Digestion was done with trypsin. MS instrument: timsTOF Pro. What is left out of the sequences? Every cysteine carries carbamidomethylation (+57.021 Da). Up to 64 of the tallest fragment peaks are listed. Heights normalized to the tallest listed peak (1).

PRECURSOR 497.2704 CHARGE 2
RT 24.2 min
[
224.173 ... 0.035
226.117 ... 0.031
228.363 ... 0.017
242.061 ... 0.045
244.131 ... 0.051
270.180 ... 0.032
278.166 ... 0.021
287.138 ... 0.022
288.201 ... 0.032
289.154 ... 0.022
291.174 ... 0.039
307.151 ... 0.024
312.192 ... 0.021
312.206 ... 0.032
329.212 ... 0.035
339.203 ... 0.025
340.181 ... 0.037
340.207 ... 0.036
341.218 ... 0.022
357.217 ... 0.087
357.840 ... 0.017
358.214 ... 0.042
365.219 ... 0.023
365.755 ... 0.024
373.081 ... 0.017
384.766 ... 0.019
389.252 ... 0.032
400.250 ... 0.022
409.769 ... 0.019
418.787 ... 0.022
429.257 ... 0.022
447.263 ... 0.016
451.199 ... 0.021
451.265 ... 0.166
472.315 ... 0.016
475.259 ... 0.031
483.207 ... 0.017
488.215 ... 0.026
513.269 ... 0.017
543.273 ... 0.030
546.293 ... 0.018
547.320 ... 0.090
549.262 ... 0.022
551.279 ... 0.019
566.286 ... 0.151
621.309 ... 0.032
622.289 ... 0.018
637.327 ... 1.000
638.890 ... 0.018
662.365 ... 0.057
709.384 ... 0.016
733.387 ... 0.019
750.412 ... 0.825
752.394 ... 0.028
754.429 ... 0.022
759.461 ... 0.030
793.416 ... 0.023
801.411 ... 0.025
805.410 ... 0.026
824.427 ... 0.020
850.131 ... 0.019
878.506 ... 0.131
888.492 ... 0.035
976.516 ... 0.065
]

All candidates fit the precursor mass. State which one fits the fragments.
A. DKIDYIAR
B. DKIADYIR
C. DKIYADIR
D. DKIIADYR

(B)

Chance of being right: 0.99
Ion assignments: 226.117 [b2-H2O+] | 244.131 [b2+] | 288.201 [y2+] | 329.212 [a3+] | 339.203 [b3-H2O+] | 340.181 [b3-NH3+] | 357.217 [b3+] | 451.265 [y3+] | 543.273 [b5+] | 549.262 [y4-NH3+] | 566.286 [y4+] | 637.327 [y5+] | 733.387 [y6-NH3+] | 750.412 [y6+] | 801.411 [b7-H2O+] | 878.506 [y7+]